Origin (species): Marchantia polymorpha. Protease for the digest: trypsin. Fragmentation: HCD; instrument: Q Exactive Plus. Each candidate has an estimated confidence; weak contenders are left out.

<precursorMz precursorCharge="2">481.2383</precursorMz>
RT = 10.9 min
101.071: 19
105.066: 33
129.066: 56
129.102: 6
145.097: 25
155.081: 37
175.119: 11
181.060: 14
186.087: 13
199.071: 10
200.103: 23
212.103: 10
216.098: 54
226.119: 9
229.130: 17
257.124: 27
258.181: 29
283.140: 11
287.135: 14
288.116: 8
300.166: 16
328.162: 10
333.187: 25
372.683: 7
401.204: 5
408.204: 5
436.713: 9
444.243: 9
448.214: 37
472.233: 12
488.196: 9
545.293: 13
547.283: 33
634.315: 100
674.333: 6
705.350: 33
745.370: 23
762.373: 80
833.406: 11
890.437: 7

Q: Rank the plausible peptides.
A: AGAGASVDSAR
Assignment confidence: 99%
Other contenders: none

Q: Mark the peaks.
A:
- y1 +R, 175.119
- y3 +SA, 333.187
- y4 +D, 448.214
- y5 +V, 547.283
- y6 +S, 634.315
- y7 +A, 705.350
- y8 +G, 762.373
- y9 +A, 833.406
- y10 +G, 890.437
- b2 +AG, 129.066
- b3 +A, 200.103
- b4 +G, 257.124
- b5 +A, 328.162
- y2-NH3, 229.130
- y8-H2O++, 372.683
- y9-H2O++, 408.204
- y10-H2O++, 436.713
- a2, 101.071
- a5, 300.166
- precursor-H2O++, 472.233
- int. GAG, 186.087
- int. GAS, 216.098
- int. AGAS, 287.135

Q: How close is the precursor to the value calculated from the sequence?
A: The error is -0.4 ppm, given a calculated m/z of 481.2385.

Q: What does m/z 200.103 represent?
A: What appears at m/z 200.103 is b3, namely the first 3 residues (AGA), charge 1+.

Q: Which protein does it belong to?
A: 26S proteasome non-ATPase regulatory subunit 2 homolog (AXG93_1513s1070, A0A176WAY2), residues 364 to 374 (shared; other genes: 1).

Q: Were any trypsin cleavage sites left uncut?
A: The peptide contains none.